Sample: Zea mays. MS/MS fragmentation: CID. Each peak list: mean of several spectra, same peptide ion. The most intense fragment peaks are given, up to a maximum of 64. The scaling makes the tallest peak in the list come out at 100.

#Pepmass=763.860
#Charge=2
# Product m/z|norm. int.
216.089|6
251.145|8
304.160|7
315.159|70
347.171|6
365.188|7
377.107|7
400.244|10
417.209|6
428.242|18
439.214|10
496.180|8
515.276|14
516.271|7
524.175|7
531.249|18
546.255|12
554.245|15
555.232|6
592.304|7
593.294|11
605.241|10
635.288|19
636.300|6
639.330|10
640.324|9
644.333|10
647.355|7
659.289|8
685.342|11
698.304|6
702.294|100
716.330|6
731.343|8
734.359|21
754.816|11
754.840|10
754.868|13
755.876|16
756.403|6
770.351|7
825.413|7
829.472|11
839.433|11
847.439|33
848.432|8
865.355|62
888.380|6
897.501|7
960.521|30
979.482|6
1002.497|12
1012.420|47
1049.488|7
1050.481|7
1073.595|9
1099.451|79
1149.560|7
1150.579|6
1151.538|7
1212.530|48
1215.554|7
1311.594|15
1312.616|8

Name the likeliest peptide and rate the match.
SQVISFYPGEDER
ID confidence: 99%

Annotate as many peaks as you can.
mz,ion
216.089,b2
304.160,y2
315.159,b3
400.244,a4
428.242,b4
515.276,b5
516.271,b5 M+1
605.241,y5
644.333,b6-H2O
702.294,y6
754.840,precursor-H2O(2+)
825.413,b7
865.355,y7
979.482,b9
1012.420,y8
1099.451,y9
1212.530,y10
1311.594,y11
1312.616,y11 M+1